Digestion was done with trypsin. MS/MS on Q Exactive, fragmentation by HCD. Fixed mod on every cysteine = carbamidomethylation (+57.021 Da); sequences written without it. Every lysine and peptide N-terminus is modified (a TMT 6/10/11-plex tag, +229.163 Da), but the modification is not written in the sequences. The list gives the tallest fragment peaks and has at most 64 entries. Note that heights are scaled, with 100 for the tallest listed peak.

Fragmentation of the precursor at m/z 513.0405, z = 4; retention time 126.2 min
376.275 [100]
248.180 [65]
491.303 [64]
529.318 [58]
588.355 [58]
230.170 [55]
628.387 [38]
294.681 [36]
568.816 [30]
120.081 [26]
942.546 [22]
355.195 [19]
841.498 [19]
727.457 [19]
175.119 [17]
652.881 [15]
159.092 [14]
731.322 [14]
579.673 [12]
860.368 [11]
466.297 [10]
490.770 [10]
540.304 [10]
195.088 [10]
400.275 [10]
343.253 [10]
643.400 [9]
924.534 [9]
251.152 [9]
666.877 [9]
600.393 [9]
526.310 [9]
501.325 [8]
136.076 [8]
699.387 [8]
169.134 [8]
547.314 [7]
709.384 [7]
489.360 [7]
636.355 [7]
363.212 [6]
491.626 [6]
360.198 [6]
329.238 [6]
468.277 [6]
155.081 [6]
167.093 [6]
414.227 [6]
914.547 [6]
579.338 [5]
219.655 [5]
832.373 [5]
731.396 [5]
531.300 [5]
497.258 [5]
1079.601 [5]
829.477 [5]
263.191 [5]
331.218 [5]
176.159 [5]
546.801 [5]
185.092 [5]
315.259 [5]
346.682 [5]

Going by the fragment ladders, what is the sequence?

For the precursor at m/z 513.0405 in charge state 4+, the neutral mass is 2048.133 Da.

y series from the C-terminal end, starting value H2O + H+ (19.018):
y1 376.275: +357.257 = K(+229.16)
y2 491.303: +115.028 = D
y3 588.355: +97.052 = P
Delta mass, final y ion to intact peptide (MH+): 1460.79 = a stretch that the mass alone does not identify

b ladder, read from the N-terminal end, beginning with a proton (1.007):
b1 343.253: +342.246 = L/I with the terminal +229.16
b2 400.275: +57.022 = G
b3 529.318: +129.043 = E
b4 628.387: +99.069 = V
b5 727.457: +99.070 = V
b6 841.498: +114.041 = N
b7 942.546: +101.048 = T
b8 1079.601: +137.055 = H

Across the two ladders, b 1079.601 to the complement of y 588.355: 382.19 = a stretch that the mass alone does not identify

Sequence with mass gaps: LGEVVNTH[382.19]PDK. L stands for leucine or isoleucine, which have the same mass.

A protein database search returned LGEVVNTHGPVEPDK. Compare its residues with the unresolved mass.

The gap of 382.19 is GPVE, calculated 382.185.
The peptide's calculated mass is 2048.131 Da.

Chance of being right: 99%
Matched peaks: 155.081 = int GP, 167.093 = int HG-CO, 195.088 = int HG, 230.170 = cleaved tag, 294.681 = y3 2+, 315.259 = a1, 343.253 = b1, 376.275 = y1, 400.275 = b2, 491.303 = y2, 501.325 = a3, 529.318 = b3, 531.300 = b8-H2O 2+, 540.304 = b8 2+, 568.816 = b9 2+, 588.355 = y3, 600.393 = a4, 628.387 = b4, 666.877 = b11 2+, 699.387 = y4-H2O, 727.457 = b5, 731.396 = b12 2+, 841.498 = b6, 914.547 = a7, 924.534 = b7-H2O, 942.546 = b7, 1079.601 = b8